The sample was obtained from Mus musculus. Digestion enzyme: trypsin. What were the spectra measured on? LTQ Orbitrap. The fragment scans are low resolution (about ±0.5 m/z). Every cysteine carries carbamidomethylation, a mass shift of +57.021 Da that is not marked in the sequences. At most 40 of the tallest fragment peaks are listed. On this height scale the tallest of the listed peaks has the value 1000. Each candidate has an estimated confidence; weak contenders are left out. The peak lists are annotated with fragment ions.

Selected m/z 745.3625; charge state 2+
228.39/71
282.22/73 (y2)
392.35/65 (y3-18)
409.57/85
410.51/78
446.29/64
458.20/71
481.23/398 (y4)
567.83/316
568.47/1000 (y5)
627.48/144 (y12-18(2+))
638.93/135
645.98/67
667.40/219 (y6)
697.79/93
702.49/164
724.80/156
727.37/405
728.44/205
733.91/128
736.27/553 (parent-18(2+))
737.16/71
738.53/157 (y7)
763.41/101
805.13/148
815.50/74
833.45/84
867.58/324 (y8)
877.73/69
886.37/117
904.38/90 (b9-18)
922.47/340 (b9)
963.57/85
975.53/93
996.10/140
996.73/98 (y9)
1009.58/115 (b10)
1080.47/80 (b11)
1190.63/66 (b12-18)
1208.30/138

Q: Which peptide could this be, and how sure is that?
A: FASTSEEAVSAQTR[+6.0201]
Confidence: 99%

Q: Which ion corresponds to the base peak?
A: The peak at m/z 568.47 is the ion y5, which here means the last 5 residues (SAQTR), charge 1+.

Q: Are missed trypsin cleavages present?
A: Zero missed sites.